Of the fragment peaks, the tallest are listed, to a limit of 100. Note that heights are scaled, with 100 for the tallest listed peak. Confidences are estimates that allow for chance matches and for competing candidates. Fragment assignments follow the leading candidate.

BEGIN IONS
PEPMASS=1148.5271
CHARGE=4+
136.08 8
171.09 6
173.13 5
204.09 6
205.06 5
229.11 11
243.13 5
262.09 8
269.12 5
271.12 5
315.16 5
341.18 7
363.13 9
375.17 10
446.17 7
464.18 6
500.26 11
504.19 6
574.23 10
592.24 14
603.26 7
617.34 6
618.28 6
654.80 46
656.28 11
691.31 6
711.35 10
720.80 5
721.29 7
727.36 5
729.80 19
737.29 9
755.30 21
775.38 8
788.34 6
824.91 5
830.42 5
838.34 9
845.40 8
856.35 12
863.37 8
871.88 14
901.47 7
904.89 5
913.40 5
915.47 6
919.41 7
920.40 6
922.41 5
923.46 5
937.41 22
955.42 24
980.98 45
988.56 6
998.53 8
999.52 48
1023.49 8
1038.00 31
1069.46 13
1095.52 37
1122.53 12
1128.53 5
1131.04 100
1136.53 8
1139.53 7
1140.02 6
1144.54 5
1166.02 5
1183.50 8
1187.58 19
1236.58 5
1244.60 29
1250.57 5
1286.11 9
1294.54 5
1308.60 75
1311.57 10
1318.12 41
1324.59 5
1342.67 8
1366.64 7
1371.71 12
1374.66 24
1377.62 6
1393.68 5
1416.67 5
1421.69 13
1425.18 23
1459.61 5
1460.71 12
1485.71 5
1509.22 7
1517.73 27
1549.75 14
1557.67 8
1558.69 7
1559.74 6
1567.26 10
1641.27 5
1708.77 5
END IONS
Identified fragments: 136.08 imm. Y | 205.06 b2+ | 262.09 b3+ | 363.13 b4+ | 375.17 int(QM(ox)V) | 446.17 b5-H2O+ | 464.18 b5+ | 504.19 int(NNQM(ox)) | 574.23 b6-H2O+ | 592.24 b6+ | 618.28 y5+ | 654.80 y11++ | 691.31 b7-CH4SO+ | 711.35 y12++ | 737.29 b7-H2O+ | 755.30 b7+ | 775.38 y13++ | 824.91 y14++ | 838.34 b8-H2O+ | 856.35 b8+ | 923.46 y16-H2O++ | 937.41 b9-H2O+ | 955.42 b9+ | 980.98 y17++ | 1023.49 y8+ | 1038.00 y18++ | 1069.46 b10+ | 1095.52 y19++ | 1122.53 y20-NH3++ | 1131.04 y20++ | 1183.50 b11+ | 1187.58 y21++ | 1244.60 y22++ | 1286.11 y23-CH4SO++ | 1294.54 b12-NH3+ | 1308.60 y11+ | 1311.57 b12+ | 1318.12 y23++ | 1342.67 y24-CH4SO++ | 1374.66 y24++ | 1416.67 y25-NH3++ | 1421.69 y12+ | 1425.18 y25++ | 1460.71 y26++ | 1485.71 y27-CH4SO++ | 1509.22 y27-NH3++ | 1517.73 y27++ | 1549.75 y13+ | 1557.67 b14+ | 1558.69 b14+ iso1 | 1567.26 y28++
Proposed peptide: M(ox)GGTTQYTVNNQM(ox)VNATLM(ox)NIADNPTNVQLPGMYNKEENAR
Certainty: 99%
PTMs: oxidation on M1, oxidation on M13 and oxidation on M19; Monoisotopic mass: 4590.0883 Da; Precursor error: -2.0 ppm; Share of listed intensity explained: 70%; From protein: Ribulose bisphosphate carboxylase/oxygenase activase, chloroplastic (RCA, P10896); Residues: 237-277; Observed mass: 4590.079 Da; Order taken from the database: M1-G2, P25-N27, P31-M33, Y34-K36, E37-R41

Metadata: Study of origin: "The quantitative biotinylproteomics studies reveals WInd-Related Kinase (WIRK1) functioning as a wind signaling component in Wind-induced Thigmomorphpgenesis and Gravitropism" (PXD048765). Sample: Arabidopsis thaliana. Experimental condition: material: aerial parts; treatment: wind 4 m/s for 5 min; genotype: MKK1-TurboID transgenic. The mass spectrometer was Orbitrap Fusion Lumos.